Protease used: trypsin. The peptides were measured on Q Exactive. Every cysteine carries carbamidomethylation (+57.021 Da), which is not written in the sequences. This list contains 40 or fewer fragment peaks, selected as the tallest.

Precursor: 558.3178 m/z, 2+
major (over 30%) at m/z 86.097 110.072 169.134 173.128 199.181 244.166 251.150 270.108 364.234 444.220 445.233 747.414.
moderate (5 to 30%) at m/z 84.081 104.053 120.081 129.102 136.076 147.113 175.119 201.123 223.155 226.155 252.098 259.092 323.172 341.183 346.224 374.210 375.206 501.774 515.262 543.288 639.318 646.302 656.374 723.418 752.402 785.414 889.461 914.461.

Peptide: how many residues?
The peptide has 9 residues.

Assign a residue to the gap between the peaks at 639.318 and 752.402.
That is a gap of 113.084, so it matches leucine or isoleucine (L/I) (residue mass 113.084).

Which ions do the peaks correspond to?
* 86.097 = immonium L/I
* 244.166 = y(2)
* 445.233 = y(7)++
* 110.072 = immonium H
* 199.181 = a(2)
* 251.150 = int. IH
* 364.234 = b(3)
* 129.102 = y(1)-H2O
* 752.402 = y(6)
* 226.155 = y(2)-H2O
* 147.113 = y(1)
* 639.318 = y(5)
* 84.081 = immonium K-NH3
* 889.461 = y(7)
* 223.155 = int. IH-CO
* 104.053 = immonium M
* 515.262 = int. HLTY
* 136.076 = immonium Y
* 375.206 = y(3)
* 501.774 = y(8)++
* 723.418 = b(6)-H2O
* 346.224 = b(3)-H2O

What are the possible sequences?
1) LIHLTYMPK	0.99
Looks chimeric with: SLEELVPGDR, 2+, precursor 557.79. Ions: y(1) 175.119, b(2) 201.123, y(4) 444.220, y(5) 543.288, y(6) 656.374, y(7) 785.414, y(8) 914.461